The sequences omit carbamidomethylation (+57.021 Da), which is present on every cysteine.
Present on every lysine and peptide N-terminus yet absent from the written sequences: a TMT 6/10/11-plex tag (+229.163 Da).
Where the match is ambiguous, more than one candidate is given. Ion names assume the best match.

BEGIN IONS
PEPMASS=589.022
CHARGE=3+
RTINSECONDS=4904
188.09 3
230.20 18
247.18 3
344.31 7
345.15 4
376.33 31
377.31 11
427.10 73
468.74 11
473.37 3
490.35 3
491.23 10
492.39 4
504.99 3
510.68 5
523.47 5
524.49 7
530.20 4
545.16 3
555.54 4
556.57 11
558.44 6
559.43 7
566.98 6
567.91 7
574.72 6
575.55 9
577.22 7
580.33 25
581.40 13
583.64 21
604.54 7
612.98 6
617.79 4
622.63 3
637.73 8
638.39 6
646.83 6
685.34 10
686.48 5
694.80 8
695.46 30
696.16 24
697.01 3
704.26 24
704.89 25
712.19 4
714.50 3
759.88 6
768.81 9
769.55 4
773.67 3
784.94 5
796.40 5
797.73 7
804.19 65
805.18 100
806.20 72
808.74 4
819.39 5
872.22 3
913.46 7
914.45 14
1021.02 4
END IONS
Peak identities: -
Proposed peptide: no reliable match
Observed mass: 1764.044 Da

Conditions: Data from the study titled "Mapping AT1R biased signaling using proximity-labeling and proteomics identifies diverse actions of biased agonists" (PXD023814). This one is from Homo sapiens. Sample conditions: material: cells (streptavidin-enriched proximity-labeled proteins); genotype: doxycycline-inducible AT1R-APEX overexpression; extract: biotin-streptavidin enrichment; method: TMT multiplexed labeling, Orbitrap. Digestion enzyme: trypsin. Fragmentation used: CID. Low-resolution MS/MS; allow 0.5 m/z on fragment masses.